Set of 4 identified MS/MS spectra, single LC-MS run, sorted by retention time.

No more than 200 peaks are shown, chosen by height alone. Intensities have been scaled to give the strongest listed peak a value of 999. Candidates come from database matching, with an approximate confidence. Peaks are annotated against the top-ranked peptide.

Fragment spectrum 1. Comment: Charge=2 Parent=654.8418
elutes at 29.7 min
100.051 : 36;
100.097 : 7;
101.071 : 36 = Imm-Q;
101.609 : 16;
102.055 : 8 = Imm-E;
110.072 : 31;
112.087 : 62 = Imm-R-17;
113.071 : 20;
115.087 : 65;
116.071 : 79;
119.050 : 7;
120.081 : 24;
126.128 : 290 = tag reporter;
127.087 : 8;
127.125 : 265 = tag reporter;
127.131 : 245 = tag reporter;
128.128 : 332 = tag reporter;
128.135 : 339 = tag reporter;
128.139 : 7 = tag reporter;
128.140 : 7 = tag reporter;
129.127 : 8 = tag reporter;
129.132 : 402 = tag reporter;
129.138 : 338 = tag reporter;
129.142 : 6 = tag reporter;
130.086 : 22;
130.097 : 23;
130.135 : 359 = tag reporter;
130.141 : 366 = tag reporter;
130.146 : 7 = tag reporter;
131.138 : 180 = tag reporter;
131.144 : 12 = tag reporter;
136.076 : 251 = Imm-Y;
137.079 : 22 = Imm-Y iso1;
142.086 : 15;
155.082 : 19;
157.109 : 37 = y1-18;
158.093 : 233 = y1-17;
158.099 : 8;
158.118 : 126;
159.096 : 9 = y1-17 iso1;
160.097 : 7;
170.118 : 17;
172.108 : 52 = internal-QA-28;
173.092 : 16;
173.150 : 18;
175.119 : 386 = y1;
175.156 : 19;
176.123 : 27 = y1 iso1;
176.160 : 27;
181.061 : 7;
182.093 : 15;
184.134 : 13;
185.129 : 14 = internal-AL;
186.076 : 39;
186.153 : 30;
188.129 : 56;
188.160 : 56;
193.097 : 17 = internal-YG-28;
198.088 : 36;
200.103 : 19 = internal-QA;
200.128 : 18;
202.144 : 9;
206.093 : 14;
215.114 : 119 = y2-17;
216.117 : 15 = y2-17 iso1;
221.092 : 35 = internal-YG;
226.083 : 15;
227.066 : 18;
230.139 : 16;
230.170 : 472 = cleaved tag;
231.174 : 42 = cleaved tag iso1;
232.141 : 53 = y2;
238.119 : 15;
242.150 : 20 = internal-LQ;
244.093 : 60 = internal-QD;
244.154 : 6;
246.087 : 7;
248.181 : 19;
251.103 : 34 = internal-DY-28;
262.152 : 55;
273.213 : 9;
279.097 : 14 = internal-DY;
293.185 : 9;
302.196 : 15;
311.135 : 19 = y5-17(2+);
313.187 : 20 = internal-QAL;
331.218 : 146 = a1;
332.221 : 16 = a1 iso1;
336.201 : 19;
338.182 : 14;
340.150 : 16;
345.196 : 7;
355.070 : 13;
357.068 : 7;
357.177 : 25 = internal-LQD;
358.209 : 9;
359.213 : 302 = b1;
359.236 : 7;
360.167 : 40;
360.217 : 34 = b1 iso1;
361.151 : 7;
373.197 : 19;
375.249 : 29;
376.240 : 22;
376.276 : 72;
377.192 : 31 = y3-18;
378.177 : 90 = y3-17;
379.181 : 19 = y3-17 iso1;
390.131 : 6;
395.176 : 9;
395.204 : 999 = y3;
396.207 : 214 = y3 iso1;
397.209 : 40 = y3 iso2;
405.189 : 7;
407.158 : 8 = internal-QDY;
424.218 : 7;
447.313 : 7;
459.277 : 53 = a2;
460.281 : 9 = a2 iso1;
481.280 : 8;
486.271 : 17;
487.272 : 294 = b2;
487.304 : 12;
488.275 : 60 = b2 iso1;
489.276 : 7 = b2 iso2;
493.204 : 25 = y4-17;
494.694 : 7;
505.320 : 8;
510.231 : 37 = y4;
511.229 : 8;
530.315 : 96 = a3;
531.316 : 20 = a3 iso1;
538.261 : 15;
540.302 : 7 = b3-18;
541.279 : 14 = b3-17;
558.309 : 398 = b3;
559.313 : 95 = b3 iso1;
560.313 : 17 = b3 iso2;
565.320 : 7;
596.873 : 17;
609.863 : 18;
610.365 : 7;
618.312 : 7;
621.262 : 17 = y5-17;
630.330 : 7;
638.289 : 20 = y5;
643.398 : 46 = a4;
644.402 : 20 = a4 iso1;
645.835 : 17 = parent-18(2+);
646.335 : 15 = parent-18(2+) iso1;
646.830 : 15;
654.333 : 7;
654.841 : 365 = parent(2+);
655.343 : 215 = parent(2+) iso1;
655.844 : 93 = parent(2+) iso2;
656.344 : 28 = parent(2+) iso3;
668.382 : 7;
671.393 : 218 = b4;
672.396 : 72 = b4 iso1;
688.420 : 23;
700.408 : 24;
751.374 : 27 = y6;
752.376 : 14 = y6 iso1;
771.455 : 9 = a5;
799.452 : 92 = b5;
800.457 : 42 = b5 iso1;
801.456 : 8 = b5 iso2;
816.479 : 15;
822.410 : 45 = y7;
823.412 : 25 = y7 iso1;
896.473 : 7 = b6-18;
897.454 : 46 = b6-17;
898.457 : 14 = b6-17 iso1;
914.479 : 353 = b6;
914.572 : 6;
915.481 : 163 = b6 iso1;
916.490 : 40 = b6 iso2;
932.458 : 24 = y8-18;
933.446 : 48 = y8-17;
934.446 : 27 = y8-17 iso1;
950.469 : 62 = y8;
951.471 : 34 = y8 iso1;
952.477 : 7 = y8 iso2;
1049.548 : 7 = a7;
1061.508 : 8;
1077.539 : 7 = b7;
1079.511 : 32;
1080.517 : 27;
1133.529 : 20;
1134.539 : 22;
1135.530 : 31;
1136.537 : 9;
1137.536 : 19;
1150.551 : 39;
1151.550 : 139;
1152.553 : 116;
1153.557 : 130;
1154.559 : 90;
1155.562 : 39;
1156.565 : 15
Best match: [TMT6plex]-EQALQDYGR
Match confidence: 0.99

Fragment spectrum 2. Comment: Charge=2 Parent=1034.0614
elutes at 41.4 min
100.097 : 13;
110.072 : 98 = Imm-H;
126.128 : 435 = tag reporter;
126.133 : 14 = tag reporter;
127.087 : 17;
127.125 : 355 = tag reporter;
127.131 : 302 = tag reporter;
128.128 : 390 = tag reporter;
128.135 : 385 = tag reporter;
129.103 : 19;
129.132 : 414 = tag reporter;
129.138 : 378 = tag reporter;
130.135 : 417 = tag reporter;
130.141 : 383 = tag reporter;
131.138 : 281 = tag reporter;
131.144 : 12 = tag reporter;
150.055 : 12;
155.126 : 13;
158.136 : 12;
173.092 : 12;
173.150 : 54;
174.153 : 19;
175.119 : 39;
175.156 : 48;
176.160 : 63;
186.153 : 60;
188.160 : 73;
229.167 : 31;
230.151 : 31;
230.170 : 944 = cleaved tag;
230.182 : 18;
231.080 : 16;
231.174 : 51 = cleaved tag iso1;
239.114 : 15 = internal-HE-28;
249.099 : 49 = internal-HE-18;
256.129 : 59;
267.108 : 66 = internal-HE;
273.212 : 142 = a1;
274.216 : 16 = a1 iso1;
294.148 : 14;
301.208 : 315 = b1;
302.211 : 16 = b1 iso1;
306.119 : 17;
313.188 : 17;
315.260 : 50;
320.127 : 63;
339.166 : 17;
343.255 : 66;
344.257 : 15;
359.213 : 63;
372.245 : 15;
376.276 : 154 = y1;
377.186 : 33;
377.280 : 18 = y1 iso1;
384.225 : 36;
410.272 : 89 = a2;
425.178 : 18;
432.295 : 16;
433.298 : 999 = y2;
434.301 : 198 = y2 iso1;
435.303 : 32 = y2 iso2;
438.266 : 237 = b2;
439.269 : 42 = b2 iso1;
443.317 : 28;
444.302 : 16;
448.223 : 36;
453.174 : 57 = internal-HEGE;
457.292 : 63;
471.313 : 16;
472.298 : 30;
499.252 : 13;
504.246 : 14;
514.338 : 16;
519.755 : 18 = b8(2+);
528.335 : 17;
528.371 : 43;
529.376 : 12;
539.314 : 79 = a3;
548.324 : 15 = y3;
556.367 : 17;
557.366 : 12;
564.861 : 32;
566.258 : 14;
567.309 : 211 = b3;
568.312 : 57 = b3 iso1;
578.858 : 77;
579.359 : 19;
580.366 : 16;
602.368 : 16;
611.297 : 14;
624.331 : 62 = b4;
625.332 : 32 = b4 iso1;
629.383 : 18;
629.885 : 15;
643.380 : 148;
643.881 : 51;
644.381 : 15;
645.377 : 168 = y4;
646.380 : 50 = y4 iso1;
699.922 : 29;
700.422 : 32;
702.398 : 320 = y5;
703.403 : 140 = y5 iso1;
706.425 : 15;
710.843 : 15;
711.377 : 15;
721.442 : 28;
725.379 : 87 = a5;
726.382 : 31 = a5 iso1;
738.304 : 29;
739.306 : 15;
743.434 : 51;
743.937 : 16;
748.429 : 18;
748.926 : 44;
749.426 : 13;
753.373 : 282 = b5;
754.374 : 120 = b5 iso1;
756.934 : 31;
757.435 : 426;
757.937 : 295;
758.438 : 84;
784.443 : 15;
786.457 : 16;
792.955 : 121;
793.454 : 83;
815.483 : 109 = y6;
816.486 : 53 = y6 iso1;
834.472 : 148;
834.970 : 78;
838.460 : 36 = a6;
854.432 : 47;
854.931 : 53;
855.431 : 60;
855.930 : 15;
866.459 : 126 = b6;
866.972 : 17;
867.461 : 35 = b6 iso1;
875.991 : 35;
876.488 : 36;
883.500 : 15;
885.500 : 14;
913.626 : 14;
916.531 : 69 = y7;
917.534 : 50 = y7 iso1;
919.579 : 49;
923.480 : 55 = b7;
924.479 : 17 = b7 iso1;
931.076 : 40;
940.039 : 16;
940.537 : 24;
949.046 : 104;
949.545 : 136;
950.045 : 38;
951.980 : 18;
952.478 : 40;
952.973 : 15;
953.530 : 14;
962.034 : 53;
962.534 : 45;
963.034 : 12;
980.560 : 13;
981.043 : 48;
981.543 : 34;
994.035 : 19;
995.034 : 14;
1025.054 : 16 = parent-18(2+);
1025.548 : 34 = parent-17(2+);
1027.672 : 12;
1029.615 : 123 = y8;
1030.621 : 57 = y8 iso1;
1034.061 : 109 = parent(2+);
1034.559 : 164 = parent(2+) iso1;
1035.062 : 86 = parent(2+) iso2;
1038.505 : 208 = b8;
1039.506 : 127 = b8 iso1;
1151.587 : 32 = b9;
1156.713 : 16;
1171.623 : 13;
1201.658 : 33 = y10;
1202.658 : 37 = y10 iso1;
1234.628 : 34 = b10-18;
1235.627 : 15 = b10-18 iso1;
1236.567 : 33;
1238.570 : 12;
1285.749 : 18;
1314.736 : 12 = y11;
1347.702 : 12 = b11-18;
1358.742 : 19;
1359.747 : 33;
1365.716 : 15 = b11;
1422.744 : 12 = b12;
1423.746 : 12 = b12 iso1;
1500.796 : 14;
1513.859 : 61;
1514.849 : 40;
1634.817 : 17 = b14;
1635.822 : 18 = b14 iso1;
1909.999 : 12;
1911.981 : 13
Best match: [TMT6plex]-AHEGEIGDLTLGPDGK[TMT6plex]
Match confidence: 0.99

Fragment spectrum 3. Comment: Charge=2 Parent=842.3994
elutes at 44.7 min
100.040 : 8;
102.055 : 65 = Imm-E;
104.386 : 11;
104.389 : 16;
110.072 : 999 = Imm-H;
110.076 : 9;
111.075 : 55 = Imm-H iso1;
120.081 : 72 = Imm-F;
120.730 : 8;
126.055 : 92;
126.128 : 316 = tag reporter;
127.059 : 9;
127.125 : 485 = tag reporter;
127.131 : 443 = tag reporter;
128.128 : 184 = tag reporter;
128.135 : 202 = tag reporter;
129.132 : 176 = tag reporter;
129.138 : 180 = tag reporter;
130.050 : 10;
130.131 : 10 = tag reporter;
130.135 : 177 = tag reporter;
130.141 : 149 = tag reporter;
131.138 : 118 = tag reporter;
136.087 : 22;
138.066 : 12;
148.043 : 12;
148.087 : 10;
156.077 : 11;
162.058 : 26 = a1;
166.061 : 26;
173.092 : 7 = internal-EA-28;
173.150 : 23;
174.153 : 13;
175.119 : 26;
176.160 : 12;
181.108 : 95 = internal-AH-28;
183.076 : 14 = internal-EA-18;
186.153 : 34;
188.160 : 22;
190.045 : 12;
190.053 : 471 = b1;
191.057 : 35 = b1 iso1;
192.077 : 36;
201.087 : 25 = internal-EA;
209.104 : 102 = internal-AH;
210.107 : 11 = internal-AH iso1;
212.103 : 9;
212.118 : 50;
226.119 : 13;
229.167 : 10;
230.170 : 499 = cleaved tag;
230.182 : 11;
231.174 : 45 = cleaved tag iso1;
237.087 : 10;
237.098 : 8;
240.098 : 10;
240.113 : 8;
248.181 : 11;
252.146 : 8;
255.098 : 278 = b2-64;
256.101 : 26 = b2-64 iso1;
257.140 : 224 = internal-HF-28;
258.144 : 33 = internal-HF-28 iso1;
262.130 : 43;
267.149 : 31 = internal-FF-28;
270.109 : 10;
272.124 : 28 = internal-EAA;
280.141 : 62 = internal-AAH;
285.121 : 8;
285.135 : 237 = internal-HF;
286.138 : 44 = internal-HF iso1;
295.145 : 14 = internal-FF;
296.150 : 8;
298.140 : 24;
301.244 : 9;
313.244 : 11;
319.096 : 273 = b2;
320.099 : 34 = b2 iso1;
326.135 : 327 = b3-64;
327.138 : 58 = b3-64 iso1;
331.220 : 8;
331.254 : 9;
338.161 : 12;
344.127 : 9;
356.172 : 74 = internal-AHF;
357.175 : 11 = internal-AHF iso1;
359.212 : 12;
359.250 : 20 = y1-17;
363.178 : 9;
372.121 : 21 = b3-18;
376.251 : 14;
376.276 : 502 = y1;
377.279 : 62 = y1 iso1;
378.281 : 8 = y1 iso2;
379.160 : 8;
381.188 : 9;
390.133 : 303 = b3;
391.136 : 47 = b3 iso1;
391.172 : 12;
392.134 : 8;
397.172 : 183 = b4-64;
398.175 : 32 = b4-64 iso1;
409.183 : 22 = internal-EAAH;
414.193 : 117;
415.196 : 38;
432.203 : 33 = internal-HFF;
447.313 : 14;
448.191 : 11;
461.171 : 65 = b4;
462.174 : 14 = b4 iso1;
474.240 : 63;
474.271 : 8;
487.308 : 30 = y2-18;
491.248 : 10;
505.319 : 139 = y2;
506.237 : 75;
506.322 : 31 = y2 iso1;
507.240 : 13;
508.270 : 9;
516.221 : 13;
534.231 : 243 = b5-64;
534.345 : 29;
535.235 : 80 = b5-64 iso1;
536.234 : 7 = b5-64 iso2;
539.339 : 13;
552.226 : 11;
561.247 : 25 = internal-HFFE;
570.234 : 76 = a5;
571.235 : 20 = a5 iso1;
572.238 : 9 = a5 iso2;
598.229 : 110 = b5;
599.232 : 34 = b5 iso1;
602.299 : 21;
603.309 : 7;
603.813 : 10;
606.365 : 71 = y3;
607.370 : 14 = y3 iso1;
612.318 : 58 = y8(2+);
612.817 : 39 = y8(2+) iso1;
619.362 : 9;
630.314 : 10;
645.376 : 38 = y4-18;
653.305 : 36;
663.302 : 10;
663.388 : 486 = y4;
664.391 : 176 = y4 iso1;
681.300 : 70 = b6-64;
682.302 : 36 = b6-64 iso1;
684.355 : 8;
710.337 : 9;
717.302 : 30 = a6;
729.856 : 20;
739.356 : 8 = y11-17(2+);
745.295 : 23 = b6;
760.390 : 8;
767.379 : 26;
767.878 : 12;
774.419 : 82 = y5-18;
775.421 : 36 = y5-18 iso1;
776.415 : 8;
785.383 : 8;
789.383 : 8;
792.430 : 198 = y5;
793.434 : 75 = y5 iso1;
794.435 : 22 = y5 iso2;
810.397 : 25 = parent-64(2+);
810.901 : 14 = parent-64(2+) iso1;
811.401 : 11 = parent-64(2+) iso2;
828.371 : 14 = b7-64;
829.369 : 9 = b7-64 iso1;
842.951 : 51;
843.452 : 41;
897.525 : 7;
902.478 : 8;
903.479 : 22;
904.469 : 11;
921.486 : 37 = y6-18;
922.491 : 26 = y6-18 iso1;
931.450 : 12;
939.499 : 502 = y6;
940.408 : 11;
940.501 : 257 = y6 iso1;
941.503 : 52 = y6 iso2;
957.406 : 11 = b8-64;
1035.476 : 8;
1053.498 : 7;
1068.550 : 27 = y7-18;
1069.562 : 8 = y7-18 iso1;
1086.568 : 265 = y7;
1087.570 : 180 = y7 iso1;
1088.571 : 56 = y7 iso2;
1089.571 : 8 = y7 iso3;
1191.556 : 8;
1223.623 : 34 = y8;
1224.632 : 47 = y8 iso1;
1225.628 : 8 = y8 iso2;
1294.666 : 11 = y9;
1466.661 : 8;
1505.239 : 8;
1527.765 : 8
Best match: [Acetyl]-M[Oxidation]EAAHFFEGTEK[TMT6plex]
Match confidence: 0.99

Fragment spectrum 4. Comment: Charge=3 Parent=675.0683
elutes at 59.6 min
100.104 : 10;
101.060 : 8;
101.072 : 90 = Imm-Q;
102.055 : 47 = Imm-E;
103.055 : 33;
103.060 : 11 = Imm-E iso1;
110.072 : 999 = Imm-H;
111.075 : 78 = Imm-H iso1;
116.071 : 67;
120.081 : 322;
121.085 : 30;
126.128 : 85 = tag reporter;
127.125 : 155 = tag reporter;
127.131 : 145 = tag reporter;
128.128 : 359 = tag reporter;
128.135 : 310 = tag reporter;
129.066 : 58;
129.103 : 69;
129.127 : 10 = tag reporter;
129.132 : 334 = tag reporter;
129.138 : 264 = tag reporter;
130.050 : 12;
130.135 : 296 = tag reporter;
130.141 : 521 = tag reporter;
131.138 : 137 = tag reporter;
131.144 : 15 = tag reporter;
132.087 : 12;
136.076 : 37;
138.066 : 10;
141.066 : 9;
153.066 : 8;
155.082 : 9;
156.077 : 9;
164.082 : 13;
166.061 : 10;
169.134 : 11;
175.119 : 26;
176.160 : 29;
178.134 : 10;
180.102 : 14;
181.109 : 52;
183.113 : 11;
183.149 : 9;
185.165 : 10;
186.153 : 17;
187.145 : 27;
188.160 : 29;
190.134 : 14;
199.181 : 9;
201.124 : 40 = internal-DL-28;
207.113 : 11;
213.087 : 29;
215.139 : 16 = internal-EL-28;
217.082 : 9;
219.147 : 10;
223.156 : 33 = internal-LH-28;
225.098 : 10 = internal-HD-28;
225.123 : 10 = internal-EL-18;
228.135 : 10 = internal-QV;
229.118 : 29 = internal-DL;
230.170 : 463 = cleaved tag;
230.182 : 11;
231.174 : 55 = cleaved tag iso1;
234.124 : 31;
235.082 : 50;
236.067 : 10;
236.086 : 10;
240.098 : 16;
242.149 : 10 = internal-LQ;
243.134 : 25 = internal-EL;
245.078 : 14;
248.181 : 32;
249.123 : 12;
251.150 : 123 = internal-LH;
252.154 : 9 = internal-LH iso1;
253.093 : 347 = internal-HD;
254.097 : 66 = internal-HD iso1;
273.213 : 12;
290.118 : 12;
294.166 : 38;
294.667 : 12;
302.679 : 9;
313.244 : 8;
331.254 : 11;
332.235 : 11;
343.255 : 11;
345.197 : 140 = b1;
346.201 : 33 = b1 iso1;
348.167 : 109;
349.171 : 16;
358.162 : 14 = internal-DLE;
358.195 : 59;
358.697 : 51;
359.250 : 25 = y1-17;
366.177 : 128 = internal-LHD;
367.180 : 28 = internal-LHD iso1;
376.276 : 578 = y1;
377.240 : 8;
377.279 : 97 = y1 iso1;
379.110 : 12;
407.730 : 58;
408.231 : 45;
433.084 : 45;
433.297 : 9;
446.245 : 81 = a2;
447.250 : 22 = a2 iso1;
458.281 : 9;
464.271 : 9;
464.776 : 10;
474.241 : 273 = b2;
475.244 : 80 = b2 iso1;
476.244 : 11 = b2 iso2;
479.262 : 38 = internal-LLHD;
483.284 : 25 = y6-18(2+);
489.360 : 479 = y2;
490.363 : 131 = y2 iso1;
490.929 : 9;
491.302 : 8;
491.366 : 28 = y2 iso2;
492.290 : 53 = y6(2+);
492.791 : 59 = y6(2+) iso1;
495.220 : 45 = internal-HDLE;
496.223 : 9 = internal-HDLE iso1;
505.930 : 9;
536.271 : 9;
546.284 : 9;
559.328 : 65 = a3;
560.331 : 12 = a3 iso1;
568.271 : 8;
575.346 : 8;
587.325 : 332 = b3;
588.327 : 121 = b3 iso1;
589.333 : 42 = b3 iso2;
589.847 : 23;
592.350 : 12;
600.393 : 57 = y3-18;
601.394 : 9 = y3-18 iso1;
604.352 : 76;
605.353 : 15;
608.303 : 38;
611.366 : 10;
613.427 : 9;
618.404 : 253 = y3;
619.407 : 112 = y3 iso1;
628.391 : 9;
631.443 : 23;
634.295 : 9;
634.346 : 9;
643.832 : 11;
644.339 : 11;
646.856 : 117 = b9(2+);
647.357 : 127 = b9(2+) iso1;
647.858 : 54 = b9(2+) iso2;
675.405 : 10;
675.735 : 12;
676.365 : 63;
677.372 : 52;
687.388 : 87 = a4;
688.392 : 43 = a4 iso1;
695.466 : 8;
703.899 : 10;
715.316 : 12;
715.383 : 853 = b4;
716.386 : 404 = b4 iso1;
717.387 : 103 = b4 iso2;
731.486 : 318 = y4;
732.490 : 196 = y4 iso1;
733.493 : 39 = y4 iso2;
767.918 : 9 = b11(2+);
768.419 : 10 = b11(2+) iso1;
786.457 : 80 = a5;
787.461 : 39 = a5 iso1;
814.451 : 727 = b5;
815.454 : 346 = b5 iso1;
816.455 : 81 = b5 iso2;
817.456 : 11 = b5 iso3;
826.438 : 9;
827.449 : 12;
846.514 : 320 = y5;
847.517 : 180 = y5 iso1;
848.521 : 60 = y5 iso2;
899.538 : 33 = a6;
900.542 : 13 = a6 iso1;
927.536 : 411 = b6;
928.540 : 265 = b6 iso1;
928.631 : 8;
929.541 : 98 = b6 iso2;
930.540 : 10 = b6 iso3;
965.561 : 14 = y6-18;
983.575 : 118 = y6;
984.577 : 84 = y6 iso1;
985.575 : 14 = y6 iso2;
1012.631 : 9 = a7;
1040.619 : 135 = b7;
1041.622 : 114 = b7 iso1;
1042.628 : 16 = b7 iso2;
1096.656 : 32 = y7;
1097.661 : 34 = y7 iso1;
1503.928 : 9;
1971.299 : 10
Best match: [TMT6plex]-DELQVLLHDLELK[TMT6plex]
Match confidence: 0.99

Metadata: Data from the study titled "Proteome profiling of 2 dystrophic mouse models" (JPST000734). Taxonomy: Mus musculus. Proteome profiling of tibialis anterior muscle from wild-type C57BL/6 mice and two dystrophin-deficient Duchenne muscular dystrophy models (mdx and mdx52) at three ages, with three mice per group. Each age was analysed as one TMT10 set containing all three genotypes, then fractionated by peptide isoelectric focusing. Sample details: strain: C57BL/6 background; material: tibialis anterior muscle; health: mixed: healthy and Duchenne muscular dystrophy models; time: 16 weeks of age; multiplexed genotypes: wild type, mdx, mdx52 (3 mice each); fraction: IEF fraction 31. Proteins were subjected to digestion with trypsin. Precursors were fragmented using HCD; instrument: Q Exactive.